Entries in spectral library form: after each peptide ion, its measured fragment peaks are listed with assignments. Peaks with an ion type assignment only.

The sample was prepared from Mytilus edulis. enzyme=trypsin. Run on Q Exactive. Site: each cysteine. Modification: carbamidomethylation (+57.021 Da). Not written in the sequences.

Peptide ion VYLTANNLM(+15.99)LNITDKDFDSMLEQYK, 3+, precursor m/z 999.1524
215.138 11 [internal-LT]
228.133 10 [internal-NL]
229.092 5 [internal-NN]
235.143 100 [a2]
249.159 17 [internal-YL-CO]
263.138 84 [b2]
277.154 5 [internal-YL]
310.174 20 [y2]
342.177 10 [internal-NNL]
360.189 5 [internal-YLT-H2O]
375.167 13 [internal-NLM(+15.99)]
376.222 11 [b3]
378.201 4 [internal-YLT]
420.222 16 [y3-H2O]
421.208 12 [y3-NH3]
438.231 19 [y3]
549.265 5 [y4-H2O]
567.273 18 [y4]
680.361 19 [y5]
810.375 4 [y13++]
811.390 11 [y6]
898.431 30 [y7]
980.461 6 [y16++]
1013.467 19 [y8]
1160.529 15 [y9]
1275.553 14 [y10]
1279.614 21 [b22++]
1403.643 16 [y11]
1518.663 6 [y12]
1602.712 4 [y13-NH3]
1619.723 27 [y13]
1829.820 6 [y15-NH3]
1846.822 12 [y15]
1847.838 15 [y15 isotope]
How sure: 0.99

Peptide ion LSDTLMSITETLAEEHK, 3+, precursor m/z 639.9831
147.113 18 [y1]
173.128 37 [a2]
183.112 10 [b2-H2O]
201.123 29 [b2]
284.170 34 [y2]
286.103 38 [internal-SDT-H2O]
304.114 35 [internal-SDT]
395.206 11 [y3-H2O]
399.185 12 [b4-H2O]
413.215 18 [y3]
417.195 12 [b4]
524.248 11 [y4-H2O]
542.258 16 [y4]
613.293 63 [y5]
726.376 33 [y6]
827.425 49 [y7]
938.461 17 [y8-H2O]
956.468 41 [y8]
1057.512 100 [y9]
1170.591 18 [y10]
1257.629 48 [y11]
1388.686 35 [y12]
How sure: 0.90

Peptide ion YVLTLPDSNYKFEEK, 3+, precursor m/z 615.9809
129.102 28 [y1-H2O]
130.086 9 [y1-NH3]
136.075 100 [Y immonium]
147.112 14 [y1]
187.144 25 [internal-LT-CO]
197.128 21 [internal-LT-H2O]
213.086 14 [internal-PD]
215.139 19 [internal-LT]
235.143 90 [a2]
258.144 11 [y2-H2O]
263.138 26 [b2]
276.155 8 [y2]
387.185 6 [y3-H2O]
522.751 9 [y8++]
552.267 18 [y4]
577.223 6 [internal-PDSNY]
580.263 6 [y9++]
619.784 6 [y10-H2O++]
620.282 10 [y10-NH3++]
628.791 60 [y10++]
680.360 11 [y5]
685.330 6 [y11++]
685.831 8 [y11++ isotope]
843.418 7 [y6]
957.467 6 [y7]
1044.496 19 [y8]
1159.528 18 [y9]
1256.571 61 [y10]
How sure: 0.99